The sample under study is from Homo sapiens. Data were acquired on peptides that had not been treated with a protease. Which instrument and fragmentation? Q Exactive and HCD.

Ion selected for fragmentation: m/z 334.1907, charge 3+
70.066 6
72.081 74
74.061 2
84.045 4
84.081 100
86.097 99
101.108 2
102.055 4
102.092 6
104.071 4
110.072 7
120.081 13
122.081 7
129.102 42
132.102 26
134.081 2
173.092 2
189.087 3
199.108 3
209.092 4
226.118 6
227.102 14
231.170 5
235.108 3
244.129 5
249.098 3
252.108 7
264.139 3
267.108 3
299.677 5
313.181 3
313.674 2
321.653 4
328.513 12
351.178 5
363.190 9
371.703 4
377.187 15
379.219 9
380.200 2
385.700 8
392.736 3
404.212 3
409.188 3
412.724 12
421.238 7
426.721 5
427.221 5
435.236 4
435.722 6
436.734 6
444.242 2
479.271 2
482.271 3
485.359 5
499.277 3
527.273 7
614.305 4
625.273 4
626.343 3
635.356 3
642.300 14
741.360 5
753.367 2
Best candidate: KDFKNHVI
ID confidence: firm, 99%
Mass error: +0.1 ppm
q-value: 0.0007
Organism: Homo sapiens
Order taken from the database: F3-K4, N5-H6
What each peak is: 72.081: Imm-V | 84.081: Imm-K-NH3 | 86.097: Imm-L/I | 101.108: a1+ | 110.072: Imm-H | 120.081: Imm-F | 132.102: y1+ | 226.118: b2-H2O+ | 227.102: b2-NH3+ | 231.170: y2+ | 244.129: b2+ | 252.108: internal-NH | 328.513: prec-NH3+++ | 351.178: internal-NHV | 377.187: b6-NH3++ | 379.219: y6++ | 385.700: b6++ | 426.721: b7-NH3++ | 435.236: b7++ | 436.734: y7++ | 479.271: internal-KNHV | 482.271: y4+ | 527.273: internal-FKNH | 753.367: b6-NH3+